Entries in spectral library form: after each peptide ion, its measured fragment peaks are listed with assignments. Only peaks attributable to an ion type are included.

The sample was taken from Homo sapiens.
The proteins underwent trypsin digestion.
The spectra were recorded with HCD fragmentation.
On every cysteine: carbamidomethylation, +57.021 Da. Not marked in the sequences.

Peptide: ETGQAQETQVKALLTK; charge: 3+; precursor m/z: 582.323
129.103 [70] (y1-H2O), 130.087 [36] (y1-NH3), 147.114 [51] (y1), 213.088 [59] (b2-H2O), 230.151 [28] (y2-H2O)
248.162 [80] (y2), 269.125 [26] (int. TGQ-H2O), 287.136 [100] (int. TGQ), 361.248 [38] (y3), 398.168 [74] (b4-H2O)
426.309 [34] (int. KALL), 469.206 [46] (b5-H2O), 545.367 [67] (y5), 621.365 [30] (y11-NH3^2), 665.395 [28] (y12^2)
673.463 [64] (y6), 772.536 [48] (y7), 1001.653 [45] (y9), 1130.685 [34] (y10)
Reliability: firm